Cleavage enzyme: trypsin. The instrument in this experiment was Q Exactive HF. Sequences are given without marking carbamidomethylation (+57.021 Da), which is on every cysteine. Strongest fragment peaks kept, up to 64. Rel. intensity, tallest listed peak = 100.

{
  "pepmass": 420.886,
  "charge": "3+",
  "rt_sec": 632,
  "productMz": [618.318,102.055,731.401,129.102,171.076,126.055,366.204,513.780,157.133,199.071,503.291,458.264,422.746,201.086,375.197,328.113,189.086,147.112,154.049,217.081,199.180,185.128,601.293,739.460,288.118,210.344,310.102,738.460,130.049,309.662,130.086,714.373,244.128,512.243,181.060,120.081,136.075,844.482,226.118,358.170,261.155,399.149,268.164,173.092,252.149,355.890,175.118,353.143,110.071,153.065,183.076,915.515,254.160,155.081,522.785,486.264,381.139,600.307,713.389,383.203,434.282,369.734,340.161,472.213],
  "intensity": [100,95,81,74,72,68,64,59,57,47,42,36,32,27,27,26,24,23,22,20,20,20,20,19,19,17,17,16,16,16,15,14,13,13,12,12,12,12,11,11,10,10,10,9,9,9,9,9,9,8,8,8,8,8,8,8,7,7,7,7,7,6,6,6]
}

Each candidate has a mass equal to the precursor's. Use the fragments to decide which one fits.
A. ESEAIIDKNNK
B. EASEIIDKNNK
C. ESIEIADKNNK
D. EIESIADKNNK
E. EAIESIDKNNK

ESEAIIDKNNK (A). Matched b and y ion counts: 15 for A, 13 for B, 9 for C, 7 for D and 10 for E.

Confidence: confident
Peak labels: a_1 at 102.055, y_1-H2O at 129.102, y_1-NH3 at 130.086, y_1 at 147.112, AI-CO internal at 157.133, EA-CO internal at 173.092, EA-H2O internal at 183.076, AI internal at 185.128, a_2 at 189.086, b_2-H2O at 199.071, EA internal at 201.086, b_2 at 217.081, y_2-NH3 at 244.128, y_4++ at 252.149, y_2 at 261.155, SEA internal at 288.118, y_5++ at 309.662, b_3-H2O at 328.113, y_3-NH3 at 358.170, y_6++ at 366.204, y_3 at 375.197, b_4-H2O at 399.149, y_7++ at 422.746, y_8++ at 458.264, DKNN internal at 472.213, y_4-NH3 at 486.264, y_4 at 503.291, y_9-H2O++ at 513.780, y_9++ at 522.785, y_5-H2O at 600.307, y_5-NH3 at 601.293, y_5 at 618.318, y_6-H2O at 713.389, y_6-NH3 at 714.373, y_6 at 731.401, y_7 at 844.482, y_8 at 915.515